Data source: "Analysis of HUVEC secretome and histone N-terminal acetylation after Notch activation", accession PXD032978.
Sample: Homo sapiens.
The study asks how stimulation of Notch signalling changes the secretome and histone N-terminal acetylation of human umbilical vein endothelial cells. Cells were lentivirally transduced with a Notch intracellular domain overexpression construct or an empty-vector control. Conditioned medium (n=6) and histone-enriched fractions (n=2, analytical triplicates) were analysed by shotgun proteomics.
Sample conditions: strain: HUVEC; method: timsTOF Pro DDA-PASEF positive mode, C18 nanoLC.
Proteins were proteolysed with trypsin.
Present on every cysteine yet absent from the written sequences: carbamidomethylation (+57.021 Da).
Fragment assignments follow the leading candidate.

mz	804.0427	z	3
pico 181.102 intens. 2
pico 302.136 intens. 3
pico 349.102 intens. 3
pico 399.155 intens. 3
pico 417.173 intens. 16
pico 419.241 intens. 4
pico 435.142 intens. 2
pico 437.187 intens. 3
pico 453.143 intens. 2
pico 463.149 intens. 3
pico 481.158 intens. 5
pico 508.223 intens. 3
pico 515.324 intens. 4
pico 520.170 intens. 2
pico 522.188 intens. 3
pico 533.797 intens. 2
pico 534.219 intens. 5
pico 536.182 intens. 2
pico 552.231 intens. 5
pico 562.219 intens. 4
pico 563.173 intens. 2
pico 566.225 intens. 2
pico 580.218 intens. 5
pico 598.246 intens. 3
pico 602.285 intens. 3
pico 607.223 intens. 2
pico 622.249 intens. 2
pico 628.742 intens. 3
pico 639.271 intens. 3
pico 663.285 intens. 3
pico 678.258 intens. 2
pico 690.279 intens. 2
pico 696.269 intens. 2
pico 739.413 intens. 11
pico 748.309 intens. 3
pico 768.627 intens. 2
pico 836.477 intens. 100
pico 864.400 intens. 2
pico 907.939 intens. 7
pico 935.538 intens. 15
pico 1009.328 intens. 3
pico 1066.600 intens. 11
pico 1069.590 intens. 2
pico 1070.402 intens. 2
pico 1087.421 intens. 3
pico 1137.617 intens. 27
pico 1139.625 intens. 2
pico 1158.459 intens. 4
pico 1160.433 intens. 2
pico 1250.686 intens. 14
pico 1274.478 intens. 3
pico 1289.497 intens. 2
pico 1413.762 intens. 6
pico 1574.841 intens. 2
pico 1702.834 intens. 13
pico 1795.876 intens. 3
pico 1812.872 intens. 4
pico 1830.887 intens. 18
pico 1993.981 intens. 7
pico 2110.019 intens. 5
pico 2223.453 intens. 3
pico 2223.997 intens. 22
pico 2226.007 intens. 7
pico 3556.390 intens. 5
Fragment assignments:
- y5, 515.32
- y7, 739.41
- y8, 836.48
- y9, 935.54
- y10, 1066.60
- y10^2, 533.80
- y11, 1137.62
- y12, 1250.69
- y13, 1413.76
- y15, 1702.83
- y16, 1830.89
- y17, 1993.98
- y19, 2224.00
- b3, 302.14
- b5, 580.22
- b9, 1160.43
- y16-H2O, 1812.87
- b4-H2O, 399.16
- b5-H2O, 562.22
- b6-H2O, 690.28
- a5, 552.23
- int(CYL), 437.19
- int(ECY), 453.14
- int(CYLA), 508.22
- int(ECYL), 566.23
Ranked matches: {"SVDDYQECYLAMVPSHAVVAR": 0.99}
Formula: C104H160N28O34S2; Monoisotopic mass: 2409.1093 Da; Error: -1.3 ppm; Bonds covered: 13 of 20; Protein match: Serotransferrin (TF, Q29443); Protein positions: 257-277; Species: Bos taurus; Precursor neutral mass: 2409.106 Da